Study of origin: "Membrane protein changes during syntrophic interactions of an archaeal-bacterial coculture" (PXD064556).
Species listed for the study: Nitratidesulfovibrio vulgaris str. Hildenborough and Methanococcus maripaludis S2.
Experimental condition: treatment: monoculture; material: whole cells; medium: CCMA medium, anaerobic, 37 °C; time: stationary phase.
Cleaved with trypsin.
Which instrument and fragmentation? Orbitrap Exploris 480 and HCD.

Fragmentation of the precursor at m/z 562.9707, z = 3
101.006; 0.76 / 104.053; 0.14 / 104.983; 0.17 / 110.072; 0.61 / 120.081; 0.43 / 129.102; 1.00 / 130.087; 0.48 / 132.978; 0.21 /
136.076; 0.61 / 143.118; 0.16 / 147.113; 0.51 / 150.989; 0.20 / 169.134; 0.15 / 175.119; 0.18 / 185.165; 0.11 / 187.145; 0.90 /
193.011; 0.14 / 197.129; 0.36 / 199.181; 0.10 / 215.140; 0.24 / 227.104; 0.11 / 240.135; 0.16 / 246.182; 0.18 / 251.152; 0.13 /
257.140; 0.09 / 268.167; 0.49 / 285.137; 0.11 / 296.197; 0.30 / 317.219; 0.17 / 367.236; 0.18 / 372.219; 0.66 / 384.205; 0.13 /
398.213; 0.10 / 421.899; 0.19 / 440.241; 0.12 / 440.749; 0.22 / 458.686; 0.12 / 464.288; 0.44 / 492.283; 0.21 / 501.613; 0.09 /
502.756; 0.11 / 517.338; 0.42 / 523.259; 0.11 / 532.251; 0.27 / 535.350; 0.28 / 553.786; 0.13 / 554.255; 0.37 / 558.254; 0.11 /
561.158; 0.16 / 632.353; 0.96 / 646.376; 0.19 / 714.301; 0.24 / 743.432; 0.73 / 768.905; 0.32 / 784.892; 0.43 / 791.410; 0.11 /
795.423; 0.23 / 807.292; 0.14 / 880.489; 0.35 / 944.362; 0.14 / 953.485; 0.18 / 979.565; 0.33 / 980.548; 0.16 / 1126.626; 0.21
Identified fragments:
147.11 y1
246.18 y2
517.34 y5
632.35 y6
795.42 y7
398.21 y7 2+
953.49 y9
215.14 b2
129.10 y1-H2O
130.09 y1-NH3
197.13 b2-H2O
187.15 a2
136.08 imm. Y
Sequence: TLEKYVGTYDATVVK
P(correct): 0.99
Competing matches: nothing close
Modified residues: none
Chemical formula: C77H123N17O25
Monoisotopic mass: 1685.8876 Da
Precursor error: +1.6 ppm
Protein: Glutamyl-tRNA(Gln) amidotransferase subunit A (gatA, Q6LX43)
Neutral mass: 1685.890 Da
Residues whose order the peaks leave open: T1-L2, E3-V6, G7-T8, A11-V13